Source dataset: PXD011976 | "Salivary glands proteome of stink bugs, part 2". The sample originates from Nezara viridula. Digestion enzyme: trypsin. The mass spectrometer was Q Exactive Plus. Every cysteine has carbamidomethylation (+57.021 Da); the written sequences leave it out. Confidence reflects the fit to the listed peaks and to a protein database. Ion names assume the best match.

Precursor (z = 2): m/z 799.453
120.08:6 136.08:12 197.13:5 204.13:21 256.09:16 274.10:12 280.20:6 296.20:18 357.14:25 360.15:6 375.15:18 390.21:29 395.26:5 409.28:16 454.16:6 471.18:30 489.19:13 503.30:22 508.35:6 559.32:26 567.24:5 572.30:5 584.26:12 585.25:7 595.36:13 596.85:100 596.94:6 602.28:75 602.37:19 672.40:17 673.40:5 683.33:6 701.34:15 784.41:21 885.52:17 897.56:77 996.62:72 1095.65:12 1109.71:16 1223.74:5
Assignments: 197.13 [internal VP] | 204.13 [y2] | 256.09 [b3-H2O] | 274.10 [b3] | 296.20 [internal VVP] | 357.14 [b4-H2O] | 360.15 [internal SGTN] | 375.15 [b4] | 390.21 [y3] | 395.26 [internal VVPV] | 409.28 [internal LVVP] | 471.18 [b5-H2O] | 489.19 [b5] | 503.30 [y4] | 584.26 [b6-H2O] | 585.25 [b6-NH3] | 595.36 [internal PVVLW] | 602.28 [b6] | 602.37 [y5] | 683.33 [b7-H2O] | 701.34 [b7] | 897.56 [y8] | 996.62 [y9] | 1109.71 [y10] | 1223.74 [y11]
Candidate: (ac)-SSGTNLVVPVVLWGK
Match confidence: very strong
Modified residues: acetylation on the N-terminus; Theoretical neutral mass: 1596.8875 Da; Matched intensity: 69%; Bonds covered: 9 of 14; Protein: WD repeat-containing protein 7 (NEZAVI_LOCUS497, A0A9P0E2V3); Measured neutral mass: 1596.891 Da; Order not fixed by the main ion series: S1-G3, V8-V10, G14-K15
Further peaks fit a co-eluting peptide: QIYPPINVLPSLSR (2+, m/z 798.96): 559.32 [y5] | 672.40 [y6] | 885.52 [y8] | 1095.65 [y10]